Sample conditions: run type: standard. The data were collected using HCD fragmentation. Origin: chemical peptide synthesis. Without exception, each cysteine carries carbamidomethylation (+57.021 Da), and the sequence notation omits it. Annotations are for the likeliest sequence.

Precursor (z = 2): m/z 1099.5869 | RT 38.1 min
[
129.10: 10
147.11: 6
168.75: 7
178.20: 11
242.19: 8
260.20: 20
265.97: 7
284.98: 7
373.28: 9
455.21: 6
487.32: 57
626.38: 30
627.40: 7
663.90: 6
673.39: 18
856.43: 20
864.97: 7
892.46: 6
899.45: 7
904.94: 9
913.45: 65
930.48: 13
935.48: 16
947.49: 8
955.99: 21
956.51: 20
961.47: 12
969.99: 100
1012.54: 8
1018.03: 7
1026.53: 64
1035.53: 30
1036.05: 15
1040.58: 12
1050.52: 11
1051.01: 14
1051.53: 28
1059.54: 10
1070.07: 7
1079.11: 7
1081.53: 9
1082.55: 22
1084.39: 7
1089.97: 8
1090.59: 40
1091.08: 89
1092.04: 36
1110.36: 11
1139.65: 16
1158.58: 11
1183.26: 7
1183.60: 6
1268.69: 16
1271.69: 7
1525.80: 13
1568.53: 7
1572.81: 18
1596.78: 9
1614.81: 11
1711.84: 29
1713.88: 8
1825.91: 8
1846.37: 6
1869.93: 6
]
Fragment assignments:
y1	147.11
y2	260.20
y3	373.28
y4	487.32
y6	673.39
y8	930.48
y9	1059.54
y10	1158.58
y13	1572.81
y18^2	1035.53
b2	242.19
b6	626.38
b9	1040.58
b10	1139.65
b11	1268.69
b13	1525.80
b15	1711.84
b15^2	856.43
b16	1825.91
b16^2	913.45
b17^2	969.99
b18^2	1026.53
y1-H2O	129.10
b16-NH3^2	904.94
b17-NH3^2	961.47
b18-NH3^2	1018.03
p-H2O^2	1090.59
p-NH3^2	1091.08
Call: KLVVADREEVEQEADNILK, firm, 99%
Theoretical neutral mass: 2197.1590 Da; Mass error: +0.1 ppm; Bonds covered: 11 of 18; Neutral mass: 2197.159 Da